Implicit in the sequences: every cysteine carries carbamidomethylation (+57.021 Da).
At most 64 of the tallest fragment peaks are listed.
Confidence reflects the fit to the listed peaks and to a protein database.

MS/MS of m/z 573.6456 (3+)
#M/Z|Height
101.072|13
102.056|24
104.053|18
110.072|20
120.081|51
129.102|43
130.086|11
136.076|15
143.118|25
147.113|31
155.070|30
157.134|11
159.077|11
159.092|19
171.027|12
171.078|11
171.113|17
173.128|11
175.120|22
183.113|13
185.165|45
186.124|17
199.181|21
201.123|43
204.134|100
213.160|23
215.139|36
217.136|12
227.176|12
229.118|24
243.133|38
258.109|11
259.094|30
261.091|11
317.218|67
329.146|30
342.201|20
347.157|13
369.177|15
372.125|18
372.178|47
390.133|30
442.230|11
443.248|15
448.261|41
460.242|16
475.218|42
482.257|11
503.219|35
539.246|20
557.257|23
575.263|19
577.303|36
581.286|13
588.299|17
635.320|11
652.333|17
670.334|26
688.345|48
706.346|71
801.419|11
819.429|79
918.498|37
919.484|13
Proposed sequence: LDITSSAIVLEEMIGK (confidence 0.50) or IDITSSAIVLEEMIGK (confidence 0.50)
Precursor neutral mass: 1717.915 Da
Peaks accounted for, taking the likeliest candidate: 204.134 is y2, 819.429 is y7, 706.346 is y6, 317.218 is y3, 688.345 is b7, 372.178 is internal-LEE, 185.165 is internal-IV-CO, 129.102 is y1-H2O, 201.123 is a2, 448.261 is y4, 243.133 is internal-LE, 918.498 is y8, 215.139 is internal-IT, 577.303 is y5, 503.219 is internal-LEEM, 147.113 is y1, 259.094 is internal-EE, 390.133 is internal-EEM, 670.334 is b7-H2O, 143.118 is internal-IG-CO, 102.056 is Imm-E, 229.118 is b2, 213.160 is internal-IV, 342.201 is b3, 104.053 is Imm-M, 372.125 is internal-EEM-H2O, 186.124 is y2-H2O, 171.113 is internal-IG, 443.248 is b4, 347.157 is internal-TSSA, 801.419 is y7-H2O, 130.086 is y1-NH3, 159.077 is internal-SA, 261.091 is internal-EM

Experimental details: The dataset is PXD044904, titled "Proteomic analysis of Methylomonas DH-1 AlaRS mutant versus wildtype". Organism of origin: Methylomonas sp. Sample conditions: strain: DH-1; material: cells; medium: nitrate mineral salts medium with 20% methane. Cleavage enzyme: trypsin. Fragment spectra were generated by HCD and measured on Q Exactive Plus.